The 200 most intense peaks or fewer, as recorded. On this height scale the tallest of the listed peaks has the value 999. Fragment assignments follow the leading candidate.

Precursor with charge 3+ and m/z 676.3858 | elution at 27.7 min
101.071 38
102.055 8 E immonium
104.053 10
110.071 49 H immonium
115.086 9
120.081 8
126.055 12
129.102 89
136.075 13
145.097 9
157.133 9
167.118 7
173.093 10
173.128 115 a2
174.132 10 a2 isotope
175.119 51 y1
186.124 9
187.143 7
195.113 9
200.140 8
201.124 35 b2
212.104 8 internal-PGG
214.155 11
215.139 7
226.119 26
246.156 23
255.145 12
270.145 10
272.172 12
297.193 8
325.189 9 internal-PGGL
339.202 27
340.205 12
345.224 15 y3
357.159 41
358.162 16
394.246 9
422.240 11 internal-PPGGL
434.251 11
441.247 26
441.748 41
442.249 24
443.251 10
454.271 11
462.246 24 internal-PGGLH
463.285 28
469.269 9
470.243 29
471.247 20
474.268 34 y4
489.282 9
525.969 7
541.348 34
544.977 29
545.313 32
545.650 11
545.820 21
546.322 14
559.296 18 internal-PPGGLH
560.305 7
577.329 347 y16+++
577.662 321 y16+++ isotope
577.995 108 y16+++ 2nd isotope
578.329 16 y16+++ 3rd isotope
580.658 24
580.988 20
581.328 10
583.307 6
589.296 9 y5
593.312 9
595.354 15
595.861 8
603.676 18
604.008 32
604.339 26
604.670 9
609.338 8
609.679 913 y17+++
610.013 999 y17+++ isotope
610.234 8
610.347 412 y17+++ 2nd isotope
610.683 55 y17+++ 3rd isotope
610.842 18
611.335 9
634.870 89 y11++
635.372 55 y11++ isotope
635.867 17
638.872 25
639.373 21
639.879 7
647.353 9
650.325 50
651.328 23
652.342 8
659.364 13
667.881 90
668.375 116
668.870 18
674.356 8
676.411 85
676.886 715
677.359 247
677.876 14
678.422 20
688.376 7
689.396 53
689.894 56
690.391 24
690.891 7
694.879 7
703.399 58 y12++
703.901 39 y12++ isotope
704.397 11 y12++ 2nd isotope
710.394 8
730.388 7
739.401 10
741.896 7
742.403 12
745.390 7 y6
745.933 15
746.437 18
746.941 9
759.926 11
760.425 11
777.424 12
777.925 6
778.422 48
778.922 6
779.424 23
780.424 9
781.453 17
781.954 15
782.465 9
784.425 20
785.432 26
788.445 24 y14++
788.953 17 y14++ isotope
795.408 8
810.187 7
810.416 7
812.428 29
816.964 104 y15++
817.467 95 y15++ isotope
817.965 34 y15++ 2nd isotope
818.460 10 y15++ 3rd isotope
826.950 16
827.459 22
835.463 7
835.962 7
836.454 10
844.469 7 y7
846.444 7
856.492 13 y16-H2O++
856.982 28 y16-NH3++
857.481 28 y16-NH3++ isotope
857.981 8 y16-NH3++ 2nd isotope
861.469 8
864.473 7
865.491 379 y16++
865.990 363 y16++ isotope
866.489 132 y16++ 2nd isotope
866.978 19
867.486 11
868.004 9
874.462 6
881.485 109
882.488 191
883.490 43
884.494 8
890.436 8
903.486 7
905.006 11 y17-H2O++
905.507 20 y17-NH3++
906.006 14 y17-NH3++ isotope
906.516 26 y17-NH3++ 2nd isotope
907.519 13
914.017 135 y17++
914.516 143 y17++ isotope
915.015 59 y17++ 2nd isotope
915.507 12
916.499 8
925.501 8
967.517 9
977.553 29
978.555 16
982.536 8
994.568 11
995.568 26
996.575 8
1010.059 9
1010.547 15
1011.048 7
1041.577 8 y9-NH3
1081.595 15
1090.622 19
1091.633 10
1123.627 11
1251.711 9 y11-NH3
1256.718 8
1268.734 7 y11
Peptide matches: {"SLPPGGLHPLTIVRDEAVR": "near certain, 99%"}
Formula: C90H151N27O26
Error: +1.6 ppm
Share of listed intensity explained: 59%
Backbone bonds with an ion: 12 of 18
Protein: Phenylalanine--tRNA ligase alpha subunit (pheS, B2UP39)
Position in protein: 99-117
Protein's organism: Akkermansia muciniphila
Precursor neutral mass: 2026.136 Da
Another precursor seems to contribute: QAIDRLDGLVPR [z=2] - y2 272.17, y5 541.35, b7 812.43, b9 982.54, b10 1081.60

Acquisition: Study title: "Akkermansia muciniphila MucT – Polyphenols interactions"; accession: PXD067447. Organism of origin: Akkermansia muciniphila ATCC BAA-835. Sample details: strain: MucT (ATCC BAA-835); material: cells; medium: basal medium; treatment: vehicle control; time: 21 h. Protein cleavage by trypsin. The fragmentation method was HCD, and the measurements were made on Orbitrap Exploris 480.